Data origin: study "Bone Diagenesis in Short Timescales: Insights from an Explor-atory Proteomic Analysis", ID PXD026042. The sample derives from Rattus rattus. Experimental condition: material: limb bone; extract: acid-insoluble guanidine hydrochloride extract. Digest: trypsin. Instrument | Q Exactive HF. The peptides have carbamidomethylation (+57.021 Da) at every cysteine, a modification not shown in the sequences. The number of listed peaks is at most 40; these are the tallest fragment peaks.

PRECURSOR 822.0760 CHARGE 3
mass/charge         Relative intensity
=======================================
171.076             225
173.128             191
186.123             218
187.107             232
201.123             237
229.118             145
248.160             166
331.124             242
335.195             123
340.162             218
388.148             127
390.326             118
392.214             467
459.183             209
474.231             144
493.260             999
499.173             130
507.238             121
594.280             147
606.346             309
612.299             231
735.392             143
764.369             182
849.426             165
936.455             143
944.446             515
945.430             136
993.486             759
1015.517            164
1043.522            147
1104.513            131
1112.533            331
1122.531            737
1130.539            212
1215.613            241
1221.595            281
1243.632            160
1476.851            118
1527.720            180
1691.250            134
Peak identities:
* 248.160 = y2 +TK
* 335.195 = y3 +S
* 392.214 = y4 +G
* 493.260 = y5 +T
* 606.346 = y6 +I
* 735.392 = y7 +E
* 849.426 = y8 +N
* 936.455 = y9 +S
* 993.486 = y10 +G
* 1122.531 = y11 +E
* 1221.595 = y12 +V
* 186.123 = b2 +GK
* 944.446 = b11
* 1043.522 = b12 +V
* 1130.539 = b13 +S
* 1243.632 = b14 +L
* 1104.513 = y11-18
* 1112.533 = b13-18
* 1015.517 = a12
* 173.128 = SL-28 internal
* 187.107 = VS internal
* 201.123 = SL internal
* 229.118 = VE internal
* 331.124 = SNE internal
* 388.148 = EGSN internal
Possible identities: {"GKTAQGAGSADVSLVEGSNEITGSTK": 0.99}
Elemental formula: C100H170N30O42
Explained intensity: 74%
Bond coverage: 15 of 25
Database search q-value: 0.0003
Source protein: Matrix extracellular phosphoglycoprotein (Mepe, Q9ES02)
Neutral mass: 2463.206 Da
Residues whose order the peaks leave open: G1-K2, T3-D11, T25-K26